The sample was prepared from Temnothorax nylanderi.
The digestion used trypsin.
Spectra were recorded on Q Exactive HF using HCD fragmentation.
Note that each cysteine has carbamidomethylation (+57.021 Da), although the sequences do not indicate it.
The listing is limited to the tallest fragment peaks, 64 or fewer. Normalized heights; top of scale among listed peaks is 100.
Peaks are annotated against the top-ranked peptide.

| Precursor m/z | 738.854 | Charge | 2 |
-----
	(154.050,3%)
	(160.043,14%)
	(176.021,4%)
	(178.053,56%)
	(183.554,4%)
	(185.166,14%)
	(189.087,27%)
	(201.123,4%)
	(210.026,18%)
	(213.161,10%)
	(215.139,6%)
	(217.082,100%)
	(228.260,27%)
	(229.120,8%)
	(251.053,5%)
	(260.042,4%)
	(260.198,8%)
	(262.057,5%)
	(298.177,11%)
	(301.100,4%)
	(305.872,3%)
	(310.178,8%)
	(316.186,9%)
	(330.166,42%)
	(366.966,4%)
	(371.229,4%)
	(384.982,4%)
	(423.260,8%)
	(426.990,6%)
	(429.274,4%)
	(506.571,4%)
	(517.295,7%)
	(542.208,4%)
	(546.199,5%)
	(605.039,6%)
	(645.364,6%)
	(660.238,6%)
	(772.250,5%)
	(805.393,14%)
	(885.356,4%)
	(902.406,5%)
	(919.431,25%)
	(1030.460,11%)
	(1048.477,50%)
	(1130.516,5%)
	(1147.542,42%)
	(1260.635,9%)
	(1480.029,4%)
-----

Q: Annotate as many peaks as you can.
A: 260.198 -> y2 +IK, 517.295 -> y4 +QE, 645.364 -> y5 +Q, 805.393 -> y6 +C, 919.431 -> y7 +N, 1048.477 -> y8 +E, 1147.542 -> y9 +V, 1260.635 -> y10 +I, 217.082 -> b2 +SE, 330.166 -> b3 +I, 371.229 -> y3-H2O, 902.406 -> y7-NH3, 1030.460 -> y8-H2O, 1130.516 -> y9-NH3, 189.087 -> a2, 185.166 -> internal IV-CO, 201.123 -> internal VE-CO, 213.161 -> internal IV, 229.120 -> internal VE, 546.199 -> internal CQQE

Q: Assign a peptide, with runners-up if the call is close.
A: SEIVENCQQEIK (0.99)

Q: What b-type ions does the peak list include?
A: b2 and b3.

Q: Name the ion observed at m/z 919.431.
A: m/z 919.431, ion y7, the last 7 residues (NCQQEIK), charge 1+.